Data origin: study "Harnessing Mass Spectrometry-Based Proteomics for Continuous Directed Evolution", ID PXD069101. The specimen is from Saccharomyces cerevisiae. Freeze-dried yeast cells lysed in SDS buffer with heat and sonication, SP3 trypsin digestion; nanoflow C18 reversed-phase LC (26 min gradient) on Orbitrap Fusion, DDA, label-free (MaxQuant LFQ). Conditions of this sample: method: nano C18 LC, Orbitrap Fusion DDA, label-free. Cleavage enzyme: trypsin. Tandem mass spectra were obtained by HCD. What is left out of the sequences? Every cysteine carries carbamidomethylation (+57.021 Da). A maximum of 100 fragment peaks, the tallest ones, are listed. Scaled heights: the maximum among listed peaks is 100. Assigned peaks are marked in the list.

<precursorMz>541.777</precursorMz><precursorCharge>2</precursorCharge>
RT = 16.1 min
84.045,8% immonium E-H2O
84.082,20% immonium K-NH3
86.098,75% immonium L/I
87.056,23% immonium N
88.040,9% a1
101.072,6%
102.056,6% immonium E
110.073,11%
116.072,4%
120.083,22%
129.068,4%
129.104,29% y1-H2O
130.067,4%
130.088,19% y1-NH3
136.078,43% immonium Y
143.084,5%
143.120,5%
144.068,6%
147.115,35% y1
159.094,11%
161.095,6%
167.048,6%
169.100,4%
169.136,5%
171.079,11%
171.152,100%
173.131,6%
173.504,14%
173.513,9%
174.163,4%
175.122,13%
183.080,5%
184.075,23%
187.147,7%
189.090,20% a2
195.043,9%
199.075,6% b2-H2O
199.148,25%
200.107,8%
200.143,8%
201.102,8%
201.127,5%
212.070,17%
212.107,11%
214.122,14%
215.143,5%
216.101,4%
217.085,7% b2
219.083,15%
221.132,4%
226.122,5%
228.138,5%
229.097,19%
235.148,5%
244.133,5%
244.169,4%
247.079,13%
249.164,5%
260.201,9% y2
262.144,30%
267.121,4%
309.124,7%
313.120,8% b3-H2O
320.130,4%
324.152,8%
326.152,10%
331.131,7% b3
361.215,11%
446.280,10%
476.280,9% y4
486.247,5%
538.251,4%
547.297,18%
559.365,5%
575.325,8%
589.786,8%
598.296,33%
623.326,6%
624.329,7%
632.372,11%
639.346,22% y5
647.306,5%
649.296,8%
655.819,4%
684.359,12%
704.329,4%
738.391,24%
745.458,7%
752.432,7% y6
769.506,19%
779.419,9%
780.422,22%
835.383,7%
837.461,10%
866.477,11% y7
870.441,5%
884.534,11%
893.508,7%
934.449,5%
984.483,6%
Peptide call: DTNIYSELK
Probability: 90%
Modifications: none
Chemical formula: C47H75N11O18
Share of listed intensity explained: 31%
Bonds covered: 6 of 8
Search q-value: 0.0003
From protein: Isoleucine--tRNA ligase, cytoplasmic (ILS1, P09436)
Location: 975-983
Organism: Saccharomyces cerevisiae
Measured neutral mass: 1081.539 Da
Stretches of unproven order: D1-T2, S6-E7